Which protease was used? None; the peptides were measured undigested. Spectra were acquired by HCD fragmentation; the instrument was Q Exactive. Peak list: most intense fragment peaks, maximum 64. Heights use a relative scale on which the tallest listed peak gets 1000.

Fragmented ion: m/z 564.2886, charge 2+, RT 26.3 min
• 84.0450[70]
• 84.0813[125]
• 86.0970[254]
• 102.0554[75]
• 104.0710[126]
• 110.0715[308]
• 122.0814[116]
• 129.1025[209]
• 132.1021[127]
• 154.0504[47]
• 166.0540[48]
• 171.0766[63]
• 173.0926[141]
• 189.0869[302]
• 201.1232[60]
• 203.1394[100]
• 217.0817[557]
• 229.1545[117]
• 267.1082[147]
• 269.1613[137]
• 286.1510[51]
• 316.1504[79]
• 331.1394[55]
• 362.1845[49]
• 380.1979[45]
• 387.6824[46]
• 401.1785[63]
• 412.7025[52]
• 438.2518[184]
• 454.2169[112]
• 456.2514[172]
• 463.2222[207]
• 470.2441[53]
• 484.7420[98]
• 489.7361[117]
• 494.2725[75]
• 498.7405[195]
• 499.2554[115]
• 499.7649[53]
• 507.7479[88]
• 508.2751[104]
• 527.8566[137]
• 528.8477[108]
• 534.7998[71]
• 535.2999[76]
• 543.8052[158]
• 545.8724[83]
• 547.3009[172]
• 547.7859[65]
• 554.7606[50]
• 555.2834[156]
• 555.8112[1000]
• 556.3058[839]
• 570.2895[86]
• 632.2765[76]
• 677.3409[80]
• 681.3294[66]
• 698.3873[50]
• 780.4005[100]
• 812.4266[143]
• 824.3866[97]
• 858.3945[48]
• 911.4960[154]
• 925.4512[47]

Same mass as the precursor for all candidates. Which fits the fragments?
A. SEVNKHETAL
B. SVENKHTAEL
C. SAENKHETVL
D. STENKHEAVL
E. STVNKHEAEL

SEVNKHETAL, labeled A. Matched b and y ions stand at 13 for A, 6 for B, 2 for C, 4 for D and 4 for E.

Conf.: 99%
Fragment matches: imm. E-H2O at 84.05; imm. K-NH3 at 84.08; imm. L/I at 86.10; imm. E at 102.06; imm. H at 110.07; y1 at 132.10; a2 at 189.09; y2 at 203.14; b2 at 217.08; b3 at 316.15; b7^2 at 412.70; b8-H2O^2 at 454.22; y8^2 at 456.25; b8^2 at 463.22; b9-H2O^2 at 489.74; b9^2 at 498.74; precursor-H2O^2 at 555.28; y5 at 570.29; b6-H2O at 677.34; y6 at 698.39; y7 at 812.43; b7 at 824.39; y8 at 911.50